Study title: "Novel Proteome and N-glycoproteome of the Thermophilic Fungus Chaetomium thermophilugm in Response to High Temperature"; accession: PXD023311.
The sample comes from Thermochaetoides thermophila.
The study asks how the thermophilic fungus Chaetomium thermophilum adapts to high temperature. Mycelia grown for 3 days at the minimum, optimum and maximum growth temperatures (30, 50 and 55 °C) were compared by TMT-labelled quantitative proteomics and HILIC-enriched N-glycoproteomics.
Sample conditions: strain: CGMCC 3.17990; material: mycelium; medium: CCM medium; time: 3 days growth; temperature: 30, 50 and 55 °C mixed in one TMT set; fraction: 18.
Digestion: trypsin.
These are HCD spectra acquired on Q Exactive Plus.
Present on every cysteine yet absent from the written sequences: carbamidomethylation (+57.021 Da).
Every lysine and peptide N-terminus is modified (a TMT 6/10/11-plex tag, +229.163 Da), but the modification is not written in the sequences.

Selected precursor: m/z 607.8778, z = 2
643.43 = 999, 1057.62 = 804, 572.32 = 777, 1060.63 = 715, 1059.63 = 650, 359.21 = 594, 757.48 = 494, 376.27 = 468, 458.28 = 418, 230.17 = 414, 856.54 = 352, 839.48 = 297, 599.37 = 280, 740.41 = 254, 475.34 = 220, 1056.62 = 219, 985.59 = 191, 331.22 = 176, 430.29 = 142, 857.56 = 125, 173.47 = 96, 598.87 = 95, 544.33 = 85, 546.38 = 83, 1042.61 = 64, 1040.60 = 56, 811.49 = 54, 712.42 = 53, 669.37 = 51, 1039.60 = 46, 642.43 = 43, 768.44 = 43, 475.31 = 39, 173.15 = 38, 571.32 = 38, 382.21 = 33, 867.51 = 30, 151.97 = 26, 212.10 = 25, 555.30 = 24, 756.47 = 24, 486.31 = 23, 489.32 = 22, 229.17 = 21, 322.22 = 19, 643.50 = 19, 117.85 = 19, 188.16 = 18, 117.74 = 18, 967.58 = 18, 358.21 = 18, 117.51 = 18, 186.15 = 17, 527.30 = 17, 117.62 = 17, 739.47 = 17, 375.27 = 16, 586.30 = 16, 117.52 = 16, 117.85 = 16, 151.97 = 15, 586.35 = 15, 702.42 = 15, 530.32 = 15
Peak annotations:
y1 +K	376.27
y2 +V	475.34
y3 +A	546.38
y4 +P	643.43
y4++	322.22
y5 +N	757.48
y6 +V	856.54
b1 +E	359.21
b2 +V	458.28
b3 +N	572.32
b4 +P	669.37
b5 +A	740.41
b6 +V	839.48
b3-NH3	555.30
a1	331.22
a2	430.29
a3	544.33
a5	712.42
a6	811.49
parent-H2O++	598.87
parent-NH3++	599.37
internal NP	212.10
internal VNPA	382.21
cleaved tag	230.17
Call: EVNPAVK
Reliability: 0.99
Other candidates: none
PTMs: only the fixed ones
Molecular formula: C49[13C]8H97N11[15N]2O15
Monoisotopic mass: 1213.7436 Da
Mass error: -2.1 ppm
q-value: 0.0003
Protein match: Septin-like protein (CTHT_0032480, G0S572)
Residues: 490-496
Protein's organism: Chaetomium thermophilum
Observed mass: 1213.741 Da
Residues the ladder does not order: none